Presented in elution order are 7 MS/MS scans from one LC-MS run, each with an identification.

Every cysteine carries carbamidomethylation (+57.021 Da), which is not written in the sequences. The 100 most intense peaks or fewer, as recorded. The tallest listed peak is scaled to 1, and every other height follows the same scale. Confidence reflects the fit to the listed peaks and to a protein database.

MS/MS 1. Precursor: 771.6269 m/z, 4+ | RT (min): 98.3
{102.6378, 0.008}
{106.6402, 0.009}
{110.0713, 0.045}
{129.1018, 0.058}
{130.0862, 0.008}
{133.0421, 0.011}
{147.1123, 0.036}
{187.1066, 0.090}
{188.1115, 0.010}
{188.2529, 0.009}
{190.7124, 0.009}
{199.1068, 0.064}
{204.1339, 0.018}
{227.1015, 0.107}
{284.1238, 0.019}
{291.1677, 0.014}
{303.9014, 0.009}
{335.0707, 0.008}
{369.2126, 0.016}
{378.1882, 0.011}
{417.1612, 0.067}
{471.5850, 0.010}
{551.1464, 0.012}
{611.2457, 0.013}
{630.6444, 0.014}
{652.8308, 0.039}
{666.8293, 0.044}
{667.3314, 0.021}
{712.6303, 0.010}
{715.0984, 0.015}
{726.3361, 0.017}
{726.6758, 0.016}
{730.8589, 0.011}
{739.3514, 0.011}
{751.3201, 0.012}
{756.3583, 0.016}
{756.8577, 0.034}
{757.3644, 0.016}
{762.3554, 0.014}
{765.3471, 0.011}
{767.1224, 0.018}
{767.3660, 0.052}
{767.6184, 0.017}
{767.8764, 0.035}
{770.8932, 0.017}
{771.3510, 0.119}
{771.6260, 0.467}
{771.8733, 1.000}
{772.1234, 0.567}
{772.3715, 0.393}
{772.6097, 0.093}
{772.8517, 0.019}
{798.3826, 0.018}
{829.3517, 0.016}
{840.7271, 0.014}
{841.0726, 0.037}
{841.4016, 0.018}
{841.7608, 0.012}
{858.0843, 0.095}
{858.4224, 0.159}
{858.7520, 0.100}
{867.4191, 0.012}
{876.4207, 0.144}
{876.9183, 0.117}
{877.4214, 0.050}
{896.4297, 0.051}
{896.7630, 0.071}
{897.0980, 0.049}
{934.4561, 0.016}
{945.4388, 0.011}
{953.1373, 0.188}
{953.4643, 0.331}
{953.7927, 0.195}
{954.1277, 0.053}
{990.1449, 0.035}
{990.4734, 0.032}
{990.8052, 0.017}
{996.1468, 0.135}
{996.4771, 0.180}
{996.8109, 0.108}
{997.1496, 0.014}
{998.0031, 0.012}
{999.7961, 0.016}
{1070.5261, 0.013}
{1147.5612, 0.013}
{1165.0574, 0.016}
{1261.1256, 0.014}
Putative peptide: PEGIDSRPETLHPGRPQPPAEEELCSGK (confidence 0.90)
Source protein: Vitronectin (VTN, P04004) | Protein positions: 132-159 | Taxon: Homo sapiens
Explained peaks:
| m/z | ion |
|---|---|
| 110.0713 | imm. H |
| 129.1018 | y1-18 |
| 130.0862 | y1-17 |
| 133.0421 | imm. C(cam) |
| 147.1123 | y1 |
| 187.1066 | y2-17 |
| 188.1115 | y2-17 isotope |
| 199.1068 | a2 |
| 204.1339 | y2 |
| 227.1015 | b2 |
| 284.1238 | b3 |
| 291.1677 | y3 |
| 378.1882 | b7(2+) |
| 666.8293 | b12(2+) |
| 667.3314 | b12(2+) isotope |
| 715.0984 | y26(4+) |
| 767.1224 | parent-18(4+) |
| 767.3660 | parent-17(4+) |
| 767.6184 | parent-17(4+) isotope |
| 771.6260 | parent(4+) |
| 771.8733 | parent(4+) isotope |
| 772.1234 | parent(4+) 2nd isotope |
| 772.3715 | parent(4+) 3rd isotope |
| 840.7271 | b23(3+) |
| 858.0843 | y23(3+) |
| 858.4224 | y23(3+) isotope |
| 858.7520 | y23(3+) 2nd isotope |
| 867.4191 | y16-18(2+) |
| 876.4207 | y16(2+) |
| 876.9183 | y16(2+) isotope |
| 877.4214 | y16(2+) 2nd isotope |
| 896.4297 | y24(3+) |
| 896.7630 | y24(3+) isotope |
| 897.0980 | y24(3+) 2nd isotope |
| 953.1373 | y26(3+) |
| 953.4643 | y26(3+) isotope |
| 953.7927 | y26(3+) 2nd isotope |
| 954.1277 | y26(3+) 3rd isotope |
| 996.1468 | y27(3+) |
| 996.4771 | y27(3+) isotope |
| 996.8109 | y27(3+) 2nd isotope |
| 997.1496 | y27(3+) 3rd isotope |
| 1165.0574 | y21(2+) |

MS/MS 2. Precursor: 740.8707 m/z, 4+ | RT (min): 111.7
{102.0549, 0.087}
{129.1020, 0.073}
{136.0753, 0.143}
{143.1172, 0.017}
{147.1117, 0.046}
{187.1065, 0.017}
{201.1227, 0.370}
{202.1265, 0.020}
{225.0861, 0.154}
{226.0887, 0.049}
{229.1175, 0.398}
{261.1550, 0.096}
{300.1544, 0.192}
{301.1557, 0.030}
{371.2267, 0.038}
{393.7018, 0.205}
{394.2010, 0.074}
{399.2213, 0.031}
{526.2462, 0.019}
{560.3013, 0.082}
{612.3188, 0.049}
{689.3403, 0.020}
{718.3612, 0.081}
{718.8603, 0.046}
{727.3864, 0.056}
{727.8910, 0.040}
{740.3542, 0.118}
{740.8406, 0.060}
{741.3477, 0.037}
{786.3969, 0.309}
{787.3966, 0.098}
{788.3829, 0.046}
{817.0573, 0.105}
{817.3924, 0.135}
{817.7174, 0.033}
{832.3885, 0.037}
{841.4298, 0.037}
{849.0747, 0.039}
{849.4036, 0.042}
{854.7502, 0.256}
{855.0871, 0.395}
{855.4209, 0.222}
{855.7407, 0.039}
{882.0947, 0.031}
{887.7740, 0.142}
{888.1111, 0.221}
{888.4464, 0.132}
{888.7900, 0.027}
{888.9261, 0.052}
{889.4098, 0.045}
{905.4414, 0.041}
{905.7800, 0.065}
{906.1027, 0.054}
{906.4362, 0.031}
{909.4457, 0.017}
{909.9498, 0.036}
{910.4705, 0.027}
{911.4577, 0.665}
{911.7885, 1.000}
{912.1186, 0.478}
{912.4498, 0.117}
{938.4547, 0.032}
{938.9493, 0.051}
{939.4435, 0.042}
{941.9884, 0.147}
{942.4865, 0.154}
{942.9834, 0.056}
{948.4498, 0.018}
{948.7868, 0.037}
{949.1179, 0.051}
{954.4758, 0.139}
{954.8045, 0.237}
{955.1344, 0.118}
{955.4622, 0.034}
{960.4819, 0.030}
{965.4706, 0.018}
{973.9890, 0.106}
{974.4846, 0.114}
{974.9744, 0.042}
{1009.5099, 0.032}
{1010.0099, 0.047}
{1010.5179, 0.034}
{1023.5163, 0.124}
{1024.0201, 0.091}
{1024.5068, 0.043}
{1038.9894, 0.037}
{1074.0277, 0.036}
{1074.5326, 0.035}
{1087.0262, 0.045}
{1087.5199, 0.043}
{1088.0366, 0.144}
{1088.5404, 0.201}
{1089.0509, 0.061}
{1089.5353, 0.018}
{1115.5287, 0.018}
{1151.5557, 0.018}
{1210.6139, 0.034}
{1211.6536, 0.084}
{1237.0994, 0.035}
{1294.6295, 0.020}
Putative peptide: VEAVLSRSNQGVARVDSGGYEPEGLENK (confidence 0.99)
Source protein: EMILIN-1 (EMILIN1, Q9Y6C2) | Protein positions: 929-956 | Taxon: Homo sapiens
Explained peaks:
| m/z | ion |
|---|---|
| 102.0549 | imm. E |
| 129.1020 | y1-18 |
| 136.0753 | imm. Y |
| 147.1117 | y1 |
| 201.1227 | a2 |
| 202.1265 | a2 isotope |
| 229.1175 | b2 |
| 261.1550 | y2 |
| 300.1544 | b3 |
| 301.1557 | b3 isotope |
| 371.2267 | a4 |
| 393.7018 | y7(2+) |
| 394.2010 | y7(2+) isotope |
| 399.2213 | b4 |
| 526.2462 | int. PEGLE |
| 560.3013 | y5 |
| 612.3188 | b12-17(2+) |
| 689.3403 | y6 |
| 786.3969 | y7 |
| 787.3966 | y7 isotope |
| 817.0573 | y23(3+) |
| 817.3924 | y23(3+) isotope |
| 854.7502 | y24(3+) |
| 855.0871 | y24(3+) isotope |
| 855.4209 | y24(3+) 2nd isotope |
| 887.7740 | y25(3+) |
| 888.1111 | y25(3+) isotope |
| 888.4464 | y25(3+) 2nd isotope |
| 911.4577 | y26(3+) |
| 911.7885 | y26(3+) isotope |
| 912.1186 | y26(3+) 2nd isotope |
| 912.4498 | y26(3+) 3rd isotope |
| 938.9493 | y18(2+) |
| 939.4435 | y18(2+) isotope |
| 941.9884 | b19(2+) |
| 942.4865 | b19(2+) isotope |
| 942.9834 | b19(2+) 2nd isotope |
| 954.4758 | y27(3+) |
| 954.8045 | y27(3+) isotope |
| 955.1344 | y27(3+) 2nd isotope |
| 955.4622 | y27(3+) 3rd isotope |
| 1023.5163 | b20(2+) |
| 1024.0201 | b20(2+) isotope |
| 1088.0366 | b21(2+) |
| 1088.5404 | b21(2+) isotope |
| 1089.0509 | b21(2+) 2nd isotope |

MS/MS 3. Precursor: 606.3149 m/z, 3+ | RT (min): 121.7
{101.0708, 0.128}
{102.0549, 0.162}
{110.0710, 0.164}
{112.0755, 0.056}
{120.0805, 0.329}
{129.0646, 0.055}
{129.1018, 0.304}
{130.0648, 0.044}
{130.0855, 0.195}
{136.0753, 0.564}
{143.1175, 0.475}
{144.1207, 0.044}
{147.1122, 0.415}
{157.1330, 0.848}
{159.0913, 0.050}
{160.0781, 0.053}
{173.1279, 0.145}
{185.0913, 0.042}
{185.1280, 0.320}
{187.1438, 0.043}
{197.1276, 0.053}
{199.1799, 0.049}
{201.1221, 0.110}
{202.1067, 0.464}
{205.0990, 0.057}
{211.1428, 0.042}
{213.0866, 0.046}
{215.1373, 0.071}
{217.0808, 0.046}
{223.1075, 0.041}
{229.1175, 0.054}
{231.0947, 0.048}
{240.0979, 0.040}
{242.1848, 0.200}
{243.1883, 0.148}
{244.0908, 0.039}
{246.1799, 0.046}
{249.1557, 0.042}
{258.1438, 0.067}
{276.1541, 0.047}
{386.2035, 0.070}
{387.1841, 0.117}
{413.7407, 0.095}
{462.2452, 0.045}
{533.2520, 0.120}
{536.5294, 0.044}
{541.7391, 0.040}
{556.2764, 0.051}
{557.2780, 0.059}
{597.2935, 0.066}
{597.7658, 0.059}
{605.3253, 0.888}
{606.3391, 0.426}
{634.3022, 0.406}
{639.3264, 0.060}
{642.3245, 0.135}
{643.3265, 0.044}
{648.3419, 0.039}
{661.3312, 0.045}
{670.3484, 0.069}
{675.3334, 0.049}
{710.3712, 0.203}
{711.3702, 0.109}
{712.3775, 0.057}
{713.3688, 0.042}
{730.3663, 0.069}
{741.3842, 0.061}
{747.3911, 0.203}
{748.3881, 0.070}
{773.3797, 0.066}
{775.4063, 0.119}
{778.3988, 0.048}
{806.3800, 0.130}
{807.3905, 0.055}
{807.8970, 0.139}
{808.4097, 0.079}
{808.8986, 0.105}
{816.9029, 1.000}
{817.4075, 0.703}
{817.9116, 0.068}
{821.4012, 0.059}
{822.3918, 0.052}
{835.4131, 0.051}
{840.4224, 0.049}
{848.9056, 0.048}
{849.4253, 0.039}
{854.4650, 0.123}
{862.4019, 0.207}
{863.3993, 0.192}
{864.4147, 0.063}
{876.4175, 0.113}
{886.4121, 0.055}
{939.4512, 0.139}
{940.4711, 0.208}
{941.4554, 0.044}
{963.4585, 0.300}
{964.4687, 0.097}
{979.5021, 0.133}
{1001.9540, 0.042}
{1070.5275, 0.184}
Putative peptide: AISTRDPLSEITEQEK (confidence 0.99)
Source protein: Phosphatidylinositol 4,5-bisphosphate 3-kinase catalytic subunit alpha isoform (PIK3CA, P42336) | Protein positions: 533-548 | Taxon: Homo sapiens
Explained peaks:
| m/z | ion |
|---|---|
| 101.0708 | imm. Q |
| 102.0549 | imm. E |
| 129.1018 | y1-18 |
| 130.0855 | y1-17 |
| 147.1122 | y1 |
| 157.1330 | a2 |
| 173.1279 | int. IS-28 |
| 185.0913 | int. DP-28 |
| 185.1280 | b2 |
| 187.1438 | int. IT-28 |
| 197.1276 | int. IT-18 |
| 201.1221 | int. IS |
| 211.1428 | int. PL |
| 213.0866 | int. DP |
| 215.1373 | int. IT |
| 217.0808 | int. SE |
| 231.0947 | int. TE |
| 258.1438 | y2-18 |
| 276.1541 | y2 |
| 386.2035 | y3-18 |
| 387.1841 | y3-17 |
| 462.2452 | b9-18(2+) |
| 533.2520 | y4 |
| 634.3022 | y5 |
| 730.3663 | y6-17 |
| 741.3842 | b7 |
| 747.3911 | y6 |
| 748.3881 | y6 isotope |
| 773.3797 | y13(2+) |
| 807.8970 | y14-18(2+) |
| 816.9029 | y14(2+) |
| 817.4075 | y14(2+) isotope |
| 817.9116 | y14(2+) 2nd isotope |
| 854.4650 | b8 |
| 876.4175 | y7 |
| 963.4585 | y8 |
| 964.4687 | y8 isotope |
| 1070.5275 | b10 |

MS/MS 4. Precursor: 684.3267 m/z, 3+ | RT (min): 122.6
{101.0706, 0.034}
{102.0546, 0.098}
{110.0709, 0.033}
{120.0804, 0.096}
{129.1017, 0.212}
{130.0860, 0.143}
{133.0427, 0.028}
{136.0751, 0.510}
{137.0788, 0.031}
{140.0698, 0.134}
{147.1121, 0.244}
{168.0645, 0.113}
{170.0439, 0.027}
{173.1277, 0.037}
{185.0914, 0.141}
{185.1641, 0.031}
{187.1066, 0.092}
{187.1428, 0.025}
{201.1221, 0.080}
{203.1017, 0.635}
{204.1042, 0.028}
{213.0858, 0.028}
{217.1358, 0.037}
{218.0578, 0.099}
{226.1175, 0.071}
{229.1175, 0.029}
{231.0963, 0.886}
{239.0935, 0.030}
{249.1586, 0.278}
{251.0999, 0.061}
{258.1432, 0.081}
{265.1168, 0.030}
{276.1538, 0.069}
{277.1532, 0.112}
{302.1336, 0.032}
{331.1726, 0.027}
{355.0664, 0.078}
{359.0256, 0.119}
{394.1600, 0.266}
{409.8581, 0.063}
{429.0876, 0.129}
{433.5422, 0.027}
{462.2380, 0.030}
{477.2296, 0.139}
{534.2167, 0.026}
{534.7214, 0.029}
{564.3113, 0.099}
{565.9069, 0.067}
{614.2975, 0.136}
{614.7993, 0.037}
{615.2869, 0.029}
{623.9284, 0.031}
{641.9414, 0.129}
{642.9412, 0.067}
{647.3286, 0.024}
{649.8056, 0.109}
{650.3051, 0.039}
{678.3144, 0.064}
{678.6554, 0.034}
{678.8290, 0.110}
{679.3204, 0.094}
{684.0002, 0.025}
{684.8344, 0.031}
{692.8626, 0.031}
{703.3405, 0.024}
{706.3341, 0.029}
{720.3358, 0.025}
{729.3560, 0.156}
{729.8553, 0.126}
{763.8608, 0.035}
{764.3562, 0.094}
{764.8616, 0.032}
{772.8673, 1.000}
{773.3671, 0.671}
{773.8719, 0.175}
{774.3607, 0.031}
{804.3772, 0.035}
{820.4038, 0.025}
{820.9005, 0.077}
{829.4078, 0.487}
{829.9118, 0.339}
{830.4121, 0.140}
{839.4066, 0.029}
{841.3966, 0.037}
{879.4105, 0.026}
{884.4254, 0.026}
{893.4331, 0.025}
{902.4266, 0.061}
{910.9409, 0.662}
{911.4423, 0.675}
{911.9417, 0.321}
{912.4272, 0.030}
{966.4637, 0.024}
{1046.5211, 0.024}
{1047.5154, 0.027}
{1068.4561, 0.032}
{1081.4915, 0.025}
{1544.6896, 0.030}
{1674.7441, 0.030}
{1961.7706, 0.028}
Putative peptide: TEYISTEFNRYGISNEK (confidence 0.99)
Source protein: RNA polymerase II-associated factor 1 homolog (PAF1, Q8N7H5) | Protein positions: 134-150 | Taxon: Homo sapiens
Explained peaks:
| m/z | ion |
|---|---|
| 102.0546 | imm. E |
| 120.0804 | imm. F |
| 129.1017 | y1-18 |
| 130.0860 | y1-17 |
| 136.0751 | imm. Y |
| 137.0788 | imm. Y isotope |
| 147.1121 | y1 |
| 173.1277 | int. IS-28 |
| 201.1221 | int. IS |
| 203.1017 | a2 |
| 204.1042 | a2 isotope |
| 213.0858 | b2-18 |
| 231.0963 | b2 |
| 249.1586 | int. YI-28 |
| 258.1432 | y2-18 |
| 276.1538 | y2 |
| 277.1532 | int. YI |
| 394.1600 | b3 |
| 477.2296 | y4 |
| 647.3286 | y6 |
| 678.3144 | parent-18(3+) |
| 678.8290 | y11(2+) |
| 729.3560 | y12(2+) |
| 729.8553 | y12(2+) isotope |
| 763.8608 | y13-18(2+) |
| 764.3562 | y13-17(2+) |
| 764.8616 | y13-17(2+) isotope |
| 772.8673 | y13(2+) |
| 773.3671 | y13(2+) isotope |
| 773.8719 | y13(2+) 2nd isotope |
| 820.4038 | y14-18(2+) |
| 820.9005 | y14-17(2+) |
| 829.4078 | y14(2+) |
| 829.9118 | y14(2+) isotope |
| 830.4121 | y14(2+) 2nd isotope |
| 879.4105 | b15-18(2+) |
| 902.4266 | y15-17(2+) |
| 910.9409 | y15(2+) |
| 911.4423 | y15(2+) isotope |
| 911.9417 | y15(2+) 2nd isotope |
| 966.4637 | y16-18(2+) |
| 1068.4561 | b9-17 |

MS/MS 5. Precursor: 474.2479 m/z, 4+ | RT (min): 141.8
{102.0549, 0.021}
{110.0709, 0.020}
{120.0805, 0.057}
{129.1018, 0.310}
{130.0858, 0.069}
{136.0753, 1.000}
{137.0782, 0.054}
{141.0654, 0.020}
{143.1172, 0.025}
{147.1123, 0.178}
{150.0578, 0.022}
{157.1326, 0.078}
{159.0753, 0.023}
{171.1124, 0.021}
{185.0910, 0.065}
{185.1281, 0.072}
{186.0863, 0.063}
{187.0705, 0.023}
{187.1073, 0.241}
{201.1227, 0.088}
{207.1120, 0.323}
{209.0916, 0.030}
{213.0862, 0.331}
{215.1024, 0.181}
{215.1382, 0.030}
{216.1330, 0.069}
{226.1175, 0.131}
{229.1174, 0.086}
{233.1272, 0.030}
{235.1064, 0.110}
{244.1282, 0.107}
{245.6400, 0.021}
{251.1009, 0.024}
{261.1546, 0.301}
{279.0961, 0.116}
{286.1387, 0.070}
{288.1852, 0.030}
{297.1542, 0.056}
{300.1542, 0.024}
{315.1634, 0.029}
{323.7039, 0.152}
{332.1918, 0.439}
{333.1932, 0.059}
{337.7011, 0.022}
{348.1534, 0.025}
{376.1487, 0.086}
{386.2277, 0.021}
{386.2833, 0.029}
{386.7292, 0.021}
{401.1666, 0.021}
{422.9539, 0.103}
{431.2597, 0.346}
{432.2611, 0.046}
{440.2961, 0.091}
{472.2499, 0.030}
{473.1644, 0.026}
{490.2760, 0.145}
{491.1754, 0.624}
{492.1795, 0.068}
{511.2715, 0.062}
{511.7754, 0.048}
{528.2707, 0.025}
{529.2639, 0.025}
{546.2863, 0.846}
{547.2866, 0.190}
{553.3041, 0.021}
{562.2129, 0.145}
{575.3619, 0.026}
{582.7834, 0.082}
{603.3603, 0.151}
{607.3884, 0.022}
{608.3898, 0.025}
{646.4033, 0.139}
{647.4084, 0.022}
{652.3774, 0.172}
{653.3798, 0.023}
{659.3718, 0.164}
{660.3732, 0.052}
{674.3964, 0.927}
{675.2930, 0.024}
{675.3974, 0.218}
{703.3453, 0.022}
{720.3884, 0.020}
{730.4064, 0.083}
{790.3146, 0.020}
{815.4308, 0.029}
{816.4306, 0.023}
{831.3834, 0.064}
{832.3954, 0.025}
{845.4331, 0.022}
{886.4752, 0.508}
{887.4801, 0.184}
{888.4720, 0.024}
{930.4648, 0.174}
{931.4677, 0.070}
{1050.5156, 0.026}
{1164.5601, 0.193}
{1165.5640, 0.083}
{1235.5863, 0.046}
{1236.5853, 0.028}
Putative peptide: AYVRLAPDYDALDVANK (confidence 0.99)
Source protein: Large ribosomal subunit protein uL23 (RPL23A, P62750) | Protein positions: 136-152 | Taxon: Homo sapiens
Explained peaks:
| m/z | ion |
|---|---|
| 129.1018 | y1-18 |
| 130.0858 | y1-17 |
| 136.0753 | imm. Y |
| 137.0782 | imm. Y isotope |
| 143.1172 | int. VA-28 |
| 147.1123 | y1 |
| 157.1326 | int. LA-28 |
| 159.0753 | int. DA-28 |
| 171.1124 | int. VA |
| 185.0910 | int. PD-28 |
| 185.1281 | int. LA |
| 186.0863 | int. AN |
| 187.0705 | int. DA |
| 187.1073 | int. DV-28 |
| 201.1227 | int. LD-28 |
| 207.1120 | a2 |
| 213.0862 | int. PD |
| 215.1024 | int. DV |
| 216.1330 | y4(2+) |
| 229.1174 | int. LD |
| 235.1064 | b2 |
| 244.1282 | y2-17 |
| 245.6400 | b4(2+) |
| 251.1009 | int. DY-28 |
| 261.1546 | y2 |
| 279.0961 | int. DY |
| 286.1387 | int. DVA |
| 300.1542 | int. DAL |
| 315.1634 | y3-17 |
| 332.1918 | y3 |
| 333.1932 | y3 isotope |
| 337.7011 | b6(2+) |
| 376.1487 | int. PDY |
| 386.2277 | b7(2+) |
| 386.7292 | b7(2+) isotope |
| 431.2597 | y4 |
| 432.2611 | y4 isotope |
| 440.2961 | int. VRLA |
| 490.2760 | b4 |
| 491.1754 | int. PDYD |
| 492.1795 | int. PDYD isotope |
| 528.2707 | y5-18 |
| 529.2639 | y5-17 |
| 546.2863 | y5 |
| 547.2866 | y5 isotope |
| 562.2129 | int. PDYDA |
| 575.3619 | a5 |
| 582.7834 | b10(2+) |
| 603.3603 | b5 |
| 646.4033 | a6 |
| 647.4084 | a6 isotope |
| 659.3718 | y6 |
| 660.3732 | y6 isotope |
| 674.3964 | b6 |
| 675.2930 | int. PDYDAL |
| 675.3974 | b6 isotope |
| 730.4064 | y7 |
| 845.4331 | y8 |
| 886.4752 | b8 |
| 887.4801 | b8 isotope |
| 1164.5601 | b10 |
| 1165.5640 | b10 isotope |

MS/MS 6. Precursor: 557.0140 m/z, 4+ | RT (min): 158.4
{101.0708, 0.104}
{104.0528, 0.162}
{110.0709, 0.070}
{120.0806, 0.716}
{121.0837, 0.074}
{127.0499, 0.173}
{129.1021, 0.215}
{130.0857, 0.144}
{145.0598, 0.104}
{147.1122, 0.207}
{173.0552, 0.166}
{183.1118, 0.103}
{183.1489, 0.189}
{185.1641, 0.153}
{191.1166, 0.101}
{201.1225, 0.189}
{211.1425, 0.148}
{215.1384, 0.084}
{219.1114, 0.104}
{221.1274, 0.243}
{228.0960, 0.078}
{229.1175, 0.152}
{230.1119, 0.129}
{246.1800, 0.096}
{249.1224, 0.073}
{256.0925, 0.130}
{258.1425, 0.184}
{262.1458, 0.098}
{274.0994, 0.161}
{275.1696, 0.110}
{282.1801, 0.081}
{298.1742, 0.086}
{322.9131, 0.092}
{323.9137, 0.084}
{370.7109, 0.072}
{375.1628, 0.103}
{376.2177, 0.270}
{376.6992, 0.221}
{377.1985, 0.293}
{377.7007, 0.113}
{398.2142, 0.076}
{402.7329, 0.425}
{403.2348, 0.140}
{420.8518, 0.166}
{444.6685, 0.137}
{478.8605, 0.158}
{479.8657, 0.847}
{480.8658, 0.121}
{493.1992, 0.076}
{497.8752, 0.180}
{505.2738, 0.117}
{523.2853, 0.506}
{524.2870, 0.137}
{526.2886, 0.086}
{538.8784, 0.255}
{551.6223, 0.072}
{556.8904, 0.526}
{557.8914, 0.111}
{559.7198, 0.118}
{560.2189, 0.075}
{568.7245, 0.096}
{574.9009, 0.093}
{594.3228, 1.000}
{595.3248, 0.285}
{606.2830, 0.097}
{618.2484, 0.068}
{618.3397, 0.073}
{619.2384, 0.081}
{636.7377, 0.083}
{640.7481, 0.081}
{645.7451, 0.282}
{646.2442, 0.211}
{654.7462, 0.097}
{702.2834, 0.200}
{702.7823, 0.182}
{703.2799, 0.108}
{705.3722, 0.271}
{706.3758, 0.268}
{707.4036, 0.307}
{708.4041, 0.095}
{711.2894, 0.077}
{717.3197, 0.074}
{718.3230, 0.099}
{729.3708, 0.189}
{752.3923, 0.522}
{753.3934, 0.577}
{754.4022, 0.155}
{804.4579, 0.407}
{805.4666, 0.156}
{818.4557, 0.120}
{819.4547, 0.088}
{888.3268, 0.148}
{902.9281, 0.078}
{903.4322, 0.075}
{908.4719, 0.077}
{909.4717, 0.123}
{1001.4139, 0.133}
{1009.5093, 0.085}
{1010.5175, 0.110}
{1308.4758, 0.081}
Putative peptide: GDTFSCM[Oxidation]VGHEALPLAFTQK (confidence 0.99)
Source protein: Immunoglobulin heavy constant alpha 1 (IGHA1, P01876) | Protein positions: 308-327 | Taxon: Homo sapiens
Explained peaks:
| m/z | ion |
|---|---|
| 101.0708 | imm. Q |
| 104.0528 | imm. M |
| 110.0709 | imm. H |
| 120.0806 | imm. F |
| 121.0837 | imm. F isotope |
| 129.1021 | y1-18 |
| 130.0857 | y1-17 |
| 145.0598 | a2 |
| 147.1122 | y1 |
| 173.0552 | b2 |
| 183.1489 | int. LP-28 |
| 191.1166 | int. AF-28 |
| 211.1425 | int. LP |
| 219.1114 | int. AF |
| 221.1274 | int. TF-28 |
| 230.1119 | int. TQ |
| 249.1224 | int. TF |
| 256.0925 | b3-18 |
| 258.1425 | y2-17 |
| 262.1458 | y4(2+) |
| 274.0994 | b3 |
| 275.1696 | y2 |
| 282.1801 | int. ALP |
| 376.2177 | y3 |
| 402.7329 | y7(2+) |
| 403.2348 | y7(2+) isotope |
| 505.2738 | y4-18 |
| 523.2853 | y4 |
| 524.2870 | y4 isotope |
| 594.3228 | y5 |
| 595.3248 | y5 isotope |
| 619.2384 | b11(2+) |
| 645.7451 | b12-18(2+) |
| 646.2442 | b12-18(2+) isotope |
| 654.7462 | b12(2+) |
| 702.2834 | b13-18(2+) |
| 702.7823 | b13-18(2+) isotope |
| 703.2799 | b13-18(2+) 2nd isotope |
| 707.4036 | y6 |
| 708.4041 | y6 isotope |
| 711.2894 | b13(2+) |
| 804.4579 | y7 |
| 805.4666 | y7 isotope |
| 902.9281 | y16(2+) |
| 903.4322 | y16(2+) isotope |
| 1308.4758 | b12 |

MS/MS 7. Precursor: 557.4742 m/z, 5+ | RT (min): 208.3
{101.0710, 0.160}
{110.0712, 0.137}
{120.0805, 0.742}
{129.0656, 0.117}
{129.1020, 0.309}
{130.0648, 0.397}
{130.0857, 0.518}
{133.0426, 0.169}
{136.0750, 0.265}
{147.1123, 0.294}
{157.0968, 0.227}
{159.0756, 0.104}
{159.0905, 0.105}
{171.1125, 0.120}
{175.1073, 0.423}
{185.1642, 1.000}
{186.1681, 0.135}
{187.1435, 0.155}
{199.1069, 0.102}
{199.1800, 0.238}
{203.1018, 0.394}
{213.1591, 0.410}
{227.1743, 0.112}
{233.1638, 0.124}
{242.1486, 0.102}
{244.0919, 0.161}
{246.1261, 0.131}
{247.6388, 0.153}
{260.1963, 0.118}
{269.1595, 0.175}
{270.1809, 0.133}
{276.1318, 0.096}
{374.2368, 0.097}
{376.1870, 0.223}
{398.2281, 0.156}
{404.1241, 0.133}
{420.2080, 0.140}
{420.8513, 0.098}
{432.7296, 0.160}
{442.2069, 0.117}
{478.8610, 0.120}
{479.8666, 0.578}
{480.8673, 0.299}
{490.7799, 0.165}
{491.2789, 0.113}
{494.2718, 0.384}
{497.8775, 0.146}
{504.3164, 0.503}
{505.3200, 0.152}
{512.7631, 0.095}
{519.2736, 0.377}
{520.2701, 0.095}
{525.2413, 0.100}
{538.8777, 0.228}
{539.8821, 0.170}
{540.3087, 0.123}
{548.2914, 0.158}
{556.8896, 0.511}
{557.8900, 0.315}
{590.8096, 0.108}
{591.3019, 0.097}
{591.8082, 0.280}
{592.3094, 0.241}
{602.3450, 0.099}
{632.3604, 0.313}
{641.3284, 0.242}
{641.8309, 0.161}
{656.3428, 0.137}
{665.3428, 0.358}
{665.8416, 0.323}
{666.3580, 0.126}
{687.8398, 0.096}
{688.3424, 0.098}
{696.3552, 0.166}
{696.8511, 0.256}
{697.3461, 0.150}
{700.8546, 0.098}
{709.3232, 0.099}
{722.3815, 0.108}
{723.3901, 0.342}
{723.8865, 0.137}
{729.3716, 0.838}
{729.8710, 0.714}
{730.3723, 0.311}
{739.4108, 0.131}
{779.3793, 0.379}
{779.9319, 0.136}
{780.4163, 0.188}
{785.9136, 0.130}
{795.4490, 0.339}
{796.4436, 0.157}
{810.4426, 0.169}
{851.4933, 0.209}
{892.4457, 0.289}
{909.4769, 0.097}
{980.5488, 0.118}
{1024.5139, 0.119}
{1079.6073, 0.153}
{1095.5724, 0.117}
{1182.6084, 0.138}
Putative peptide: TTPTGWTLDQCIQTGVDNPGHPFIK (confidence 0.90)
Source protein: Creatine kinase U-type, mitochondrial (CKMT1A, P12532) | Protein positions: 79-103 | Taxon: Homo sapiens
Explained peaks:
| m/z | ion |
|---|---|
| 101.0710 | imm. Q |
| 110.0712 | imm. H |
| 120.0805 | imm. F |
| 129.1020 | y1-18 |
| 130.0857 | y1-17 |
| 133.0426 | imm. C(cam) |
| 147.1123 | y1 |
| 159.0905 | imm. W |
| 175.1073 | a2 |
| 203.1018 | b2 |
| 260.1963 | y2 |
| 398.2281 | y7(2+) |
| 404.1241 | int. DQC |
| 442.2069 | int. PTGW |
| 504.3164 | y4 |
| 505.3200 | y4 isotope |
| 512.7631 | y9(2+) |
| 590.8096 | y11(2+) |
| 641.3284 | y12(2+) |
| 641.8309 | y12(2+) isotope |
| 656.3428 | int. PTGWTL |
| 696.3552 | y13-18(2+) |
| 696.8511 | y13-17(2+) |
| 795.4490 | y7 |
| 1024.5139 | y9 |
Likely interfering peptide: LLERLPEVEVPQHL [z=3] - b2 227.1743, y2 269.1595, y4 494.2718, y6 722.3815, b7 851.4933, b9 1079.6073

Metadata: Derived from Homo sapiens. Sample conditions: material: colorectal tissue, microdissected cells (FFPE); clinical group: normal mucosa. The proteins underwent trypsin digestion. Precursor fragmentation: HCD.